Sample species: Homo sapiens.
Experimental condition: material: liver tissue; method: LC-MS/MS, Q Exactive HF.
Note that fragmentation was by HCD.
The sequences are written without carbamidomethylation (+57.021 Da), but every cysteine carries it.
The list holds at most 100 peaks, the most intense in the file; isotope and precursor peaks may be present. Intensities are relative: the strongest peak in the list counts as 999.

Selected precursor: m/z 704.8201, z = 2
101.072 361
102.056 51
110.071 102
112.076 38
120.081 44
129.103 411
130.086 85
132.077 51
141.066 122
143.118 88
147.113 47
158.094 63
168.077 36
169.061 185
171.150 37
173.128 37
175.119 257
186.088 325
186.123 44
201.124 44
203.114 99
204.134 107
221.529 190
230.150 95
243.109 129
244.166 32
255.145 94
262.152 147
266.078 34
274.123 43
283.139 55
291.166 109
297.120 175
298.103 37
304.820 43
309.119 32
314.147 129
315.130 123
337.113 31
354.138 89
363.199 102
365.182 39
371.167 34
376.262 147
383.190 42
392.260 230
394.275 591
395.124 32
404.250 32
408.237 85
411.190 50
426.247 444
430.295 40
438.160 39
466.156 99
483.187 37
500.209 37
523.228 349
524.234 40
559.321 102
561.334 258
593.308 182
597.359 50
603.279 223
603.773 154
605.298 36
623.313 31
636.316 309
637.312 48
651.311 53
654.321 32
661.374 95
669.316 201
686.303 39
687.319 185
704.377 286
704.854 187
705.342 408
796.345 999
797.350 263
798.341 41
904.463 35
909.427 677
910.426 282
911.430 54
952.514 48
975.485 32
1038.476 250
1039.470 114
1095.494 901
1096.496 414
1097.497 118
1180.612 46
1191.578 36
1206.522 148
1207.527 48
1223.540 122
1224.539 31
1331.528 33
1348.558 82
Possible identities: {"ANQGEICLCTSR": "firm"}
PTMs: only the fixed ones
Elemental formula: C54H93N19O21S2
Error: +1.5 ppm
Explained intensity: 53%
Cleavages seen: 10 of 11
Source protein: 2-aminomuconic semialdehyde dehydrogenase (ALDH8A1, Q9H2A2)
Position in protein: 281-292
Taxon: Homo sapiens
Observed mass: 1407.626 Da
Annotation: [(796.35, "y_6"), (1095.49, "y_9"), (909.43, "y_7"), (1096.50, "y_9 iso1"), (101.07, "Imm-Q"), (523.23, "y_4"), (186.09, "b_2"), (636.32, "y_5"), (910.43, "y_7 iso1"), (797.35, "y_6 iso1"), (175.12, "y_1"), (1038.48, "y_8"), (603.28, "y_10-H2O++"), (169.06, "b_2-NH3"), (297.12, "b_3-NH3"), (1206.52, "y_10-NH3"), (262.15, "y_2"), (243.11, "int(NQ)"), (314.15, "b_3"), (315.13, "int(QGE)"), (1223.54, "y_10"), (1097.50, "y_9 iso2"), (363.20, "y_3"), (354.14, "b_4-NH3"), (158.09, "a_2"), (911.43, "y_7 iso2"), (102.06, "Imm-E"), (1207.53, "y_10-NH3 iso1"), (274.12, "int(IC)"), (524.23, "y_4 iso1"), (500.21, "b_5"), (483.19, "b_5-NH3"), (168.08, "b_2-H2O"), (371.17, "b_4"), (1224.54, "y_10 iso1")]